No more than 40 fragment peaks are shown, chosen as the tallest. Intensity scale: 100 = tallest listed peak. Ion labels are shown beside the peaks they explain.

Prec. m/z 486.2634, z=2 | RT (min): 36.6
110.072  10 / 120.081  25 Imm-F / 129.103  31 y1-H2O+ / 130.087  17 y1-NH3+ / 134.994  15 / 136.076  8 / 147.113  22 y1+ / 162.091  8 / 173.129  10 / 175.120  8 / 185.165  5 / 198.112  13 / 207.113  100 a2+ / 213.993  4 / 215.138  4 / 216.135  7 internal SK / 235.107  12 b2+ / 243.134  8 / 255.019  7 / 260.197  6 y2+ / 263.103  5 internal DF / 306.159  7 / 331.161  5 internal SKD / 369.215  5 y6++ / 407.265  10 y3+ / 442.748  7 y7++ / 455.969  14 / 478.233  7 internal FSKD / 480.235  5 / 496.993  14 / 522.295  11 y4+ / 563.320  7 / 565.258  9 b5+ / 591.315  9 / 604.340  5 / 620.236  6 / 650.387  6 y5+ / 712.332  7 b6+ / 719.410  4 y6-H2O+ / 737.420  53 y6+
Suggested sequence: SFSKDFLK, probability 99%
Mods: none
Calculated mass: 970.5124 Da
Cleavages seen: 7 of 7
From protein: Protein phosphatase Slingshot homolog 1 (SSH1, Q8WYL5)
Position in protein: 910-917
Species: Homo sapiens
Neutral mass: 970.512 Da
Order not shown by the fragments: none

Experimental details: Organism(s): Homo sapiens. Dissociation method: HCD.